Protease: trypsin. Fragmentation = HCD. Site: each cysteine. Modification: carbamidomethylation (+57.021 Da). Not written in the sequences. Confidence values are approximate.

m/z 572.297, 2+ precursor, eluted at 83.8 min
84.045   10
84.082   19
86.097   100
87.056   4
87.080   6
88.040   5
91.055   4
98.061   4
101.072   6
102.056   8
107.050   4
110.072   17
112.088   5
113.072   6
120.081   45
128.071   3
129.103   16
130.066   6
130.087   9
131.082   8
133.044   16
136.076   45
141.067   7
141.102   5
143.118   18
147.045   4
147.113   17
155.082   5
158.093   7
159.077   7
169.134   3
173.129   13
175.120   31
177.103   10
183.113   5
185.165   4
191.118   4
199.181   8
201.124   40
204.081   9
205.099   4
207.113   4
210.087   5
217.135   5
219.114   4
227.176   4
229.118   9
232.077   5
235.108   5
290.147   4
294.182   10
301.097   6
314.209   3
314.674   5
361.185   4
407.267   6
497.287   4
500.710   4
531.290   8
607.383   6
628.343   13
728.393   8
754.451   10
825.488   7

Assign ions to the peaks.
y1 = 147.11; y2 = 294.18; y3 = 407.27; y5 = 607.38; y6 = 754.45; y7 = 825.49; b2 = 159.08; y1-18 = 129.10; y1-17 = 130.09; b2-18 = 141.07; b3-18 = 301.10; a2 = 131.08; internal-SIL = 314.21; Imm-K-17 = 84.08; Imm-L/I = 86.10; Imm-F = 120.08; Imm-C(cam) = 133.04

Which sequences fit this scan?
GTCAFSILFK
Probability correct: 99%
Could also be: n/a